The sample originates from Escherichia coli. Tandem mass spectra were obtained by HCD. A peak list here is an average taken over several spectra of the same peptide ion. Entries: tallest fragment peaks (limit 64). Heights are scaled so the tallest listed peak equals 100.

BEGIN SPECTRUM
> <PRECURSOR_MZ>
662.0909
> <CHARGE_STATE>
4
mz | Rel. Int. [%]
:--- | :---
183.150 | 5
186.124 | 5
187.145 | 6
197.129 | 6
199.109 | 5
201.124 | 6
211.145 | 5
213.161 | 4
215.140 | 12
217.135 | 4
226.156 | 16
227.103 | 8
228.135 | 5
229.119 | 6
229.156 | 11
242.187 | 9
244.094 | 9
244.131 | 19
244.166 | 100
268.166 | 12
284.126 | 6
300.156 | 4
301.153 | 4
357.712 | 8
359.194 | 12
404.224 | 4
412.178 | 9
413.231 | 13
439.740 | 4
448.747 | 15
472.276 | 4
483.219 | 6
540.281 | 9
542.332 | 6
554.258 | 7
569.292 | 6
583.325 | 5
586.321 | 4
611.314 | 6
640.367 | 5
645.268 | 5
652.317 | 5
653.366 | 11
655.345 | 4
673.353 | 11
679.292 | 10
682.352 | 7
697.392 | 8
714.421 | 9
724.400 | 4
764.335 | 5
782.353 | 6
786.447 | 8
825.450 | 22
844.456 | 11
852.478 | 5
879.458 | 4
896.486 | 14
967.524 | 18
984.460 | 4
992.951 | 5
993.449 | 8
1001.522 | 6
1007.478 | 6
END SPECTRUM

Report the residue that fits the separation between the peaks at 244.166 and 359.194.
The spacing of 115.028 matches aspartate (D), whose residue mass is 115.027.

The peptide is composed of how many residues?
24 residues.

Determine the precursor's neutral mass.
2644.334 Da, i.e. (m/z − 1.00728) × 4.

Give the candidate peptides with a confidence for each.
ATLKPEGQAALDQLY(+44.99)SQLSNLDPK [0.99]

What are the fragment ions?
244.166 (y2), 825.450 (b8), 967.524 (b10), 226.156 (y2-H2O), 448.747 (b9^2+), 896.486 (b9), 413.231 (b8^2+), 359.194 (y3), 215.140 (TL internal), 268.166 (b3-H2O), 673.353 (y6), 244.094 (DQ internal), 242.187 (LK internal), 412.178 (PEGQ internal), 697.392 (b7), 227.103 (PE internal), 554.258 (PEGQAA internal), 229.119 (LD internal), 197.129 (TL-H2O internal), 483.219 (PEGQA internal), 1001.522 (y9), 284.126 (PEG internal), 569.292 (y5-NH3), 187.145 (TL-CO internal), 201.124 (LS internal), 228.135 (NL internal), 640.367 (b6), 199.109 (PE-CO internal), 300.156 (ALD internal), 879.458 (b9-NH3), 472.276 (y4), 586.321 (y5), 655.345 (y6-H2O), 439.740 (b9-H2O^2+), 404.224 (b8-H2O^2+)

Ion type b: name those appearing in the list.
b6, b7, b8, b9 and b10.